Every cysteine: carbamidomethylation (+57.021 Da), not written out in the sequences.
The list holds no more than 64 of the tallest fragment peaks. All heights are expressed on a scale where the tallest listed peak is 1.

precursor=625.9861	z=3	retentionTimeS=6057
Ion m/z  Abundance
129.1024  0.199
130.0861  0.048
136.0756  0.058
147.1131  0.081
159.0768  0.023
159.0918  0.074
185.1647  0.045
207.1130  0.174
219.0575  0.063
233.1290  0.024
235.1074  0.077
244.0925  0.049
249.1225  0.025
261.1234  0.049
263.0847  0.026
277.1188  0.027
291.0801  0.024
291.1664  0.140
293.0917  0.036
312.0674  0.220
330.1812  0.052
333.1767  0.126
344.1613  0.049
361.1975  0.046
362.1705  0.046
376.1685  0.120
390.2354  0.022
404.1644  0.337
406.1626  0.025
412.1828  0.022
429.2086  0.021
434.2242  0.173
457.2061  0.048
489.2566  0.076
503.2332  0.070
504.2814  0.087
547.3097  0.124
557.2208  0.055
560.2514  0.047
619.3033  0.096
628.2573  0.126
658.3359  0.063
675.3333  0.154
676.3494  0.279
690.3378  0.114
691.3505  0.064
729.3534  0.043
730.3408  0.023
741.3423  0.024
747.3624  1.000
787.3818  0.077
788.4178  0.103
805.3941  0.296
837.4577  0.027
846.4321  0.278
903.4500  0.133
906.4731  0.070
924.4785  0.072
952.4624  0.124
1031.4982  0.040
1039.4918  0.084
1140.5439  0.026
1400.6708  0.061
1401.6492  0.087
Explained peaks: [(147.11, "y1"), (333.18, "y3"), (434.22, "y4"), (547.31, "y5"), (676.35, "y6"), (805.39, "y7"), (952.46, "y8"), (1039.49, "y9"), (1140.54, "y10"), (1400.67, "y12"), (235.11, "b2"), (837.46, "b7"), (924.48, "b8"), (129.10, "y1-H2O"), (130.09, "y1-NH3"), (658.34, "y6-H2O"), (787.38, "y7-H2O"), (330.18, "b3-H2O"), (906.47, "b8-H2O"), (207.11, "a2"), (344.16, "int PYT-H2O"), (362.17, "int PYT"), (406.16, "int FEE"), (136.08, "Y immonium")]
Peptide: FSLKPYTSFEELTGEK, 99%
Modifications: none
Molecular formula: C87H130N18O28
Precursor error: +3.3 ppm
Matched intensity: 37%
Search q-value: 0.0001
Protein: Prostaglandin G/H synthase 2 (Ptgs2, Q05769)
Stretches of unproven order: F1-S2, L3-K4, P5-Y6, G14-E15

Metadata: The sample is from Mus musculus. Recorded for this sample: strain: 4T1; tumor type: breast cancer; extract: membrane-enriched fraction. Proteolytic enzyme: trypsin. MS instrument: Q Exactive | fragmentation: HCD.